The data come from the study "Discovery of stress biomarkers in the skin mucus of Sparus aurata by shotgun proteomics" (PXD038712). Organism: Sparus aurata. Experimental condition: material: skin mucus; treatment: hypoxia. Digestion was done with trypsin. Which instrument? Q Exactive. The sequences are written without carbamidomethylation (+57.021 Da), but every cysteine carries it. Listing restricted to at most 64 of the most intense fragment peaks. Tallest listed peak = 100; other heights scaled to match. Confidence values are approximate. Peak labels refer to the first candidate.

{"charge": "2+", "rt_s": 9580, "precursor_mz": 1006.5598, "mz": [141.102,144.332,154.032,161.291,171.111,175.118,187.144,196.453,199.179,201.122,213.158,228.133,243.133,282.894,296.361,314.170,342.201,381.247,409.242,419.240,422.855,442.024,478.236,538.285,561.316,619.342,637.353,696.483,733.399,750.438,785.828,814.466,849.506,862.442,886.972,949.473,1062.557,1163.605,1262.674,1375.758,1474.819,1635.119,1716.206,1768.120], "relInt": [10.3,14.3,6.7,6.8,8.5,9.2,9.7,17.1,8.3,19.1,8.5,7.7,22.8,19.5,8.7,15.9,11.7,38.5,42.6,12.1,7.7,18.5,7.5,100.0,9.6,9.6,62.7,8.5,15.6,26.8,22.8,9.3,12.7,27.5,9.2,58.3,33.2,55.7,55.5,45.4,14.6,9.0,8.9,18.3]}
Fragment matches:
175.118: y(1)
419.240: y(3)
561.316: y(5)
733.399: y(7)
862.442: y(8)
949.473: y(9)
1062.557: y(10)
1163.605: y(11)
1262.674: y(12)
1375.758: y(13)
1474.819: y(14)
409.242: b(4)
538.285: b(5)
637.353: b(6)
750.438: b(7)
849.506: b(8)
619.342: b(6)-H2O
381.247: a(4)
201.122: internal VT
213.158: internal VI
243.133: internal LE
314.170: internal ALE
342.201: internal LEV
Top hit: (pyro)-QLALEVIVTLSETAAAMLR, probability 99%
Elemental formula: C89H154N22O28S | Error: +1.3 ppm | Bonds covered: 12 of 18 | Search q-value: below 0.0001 | Species: Sparus aurata | Neutral mass: 2011.105 Da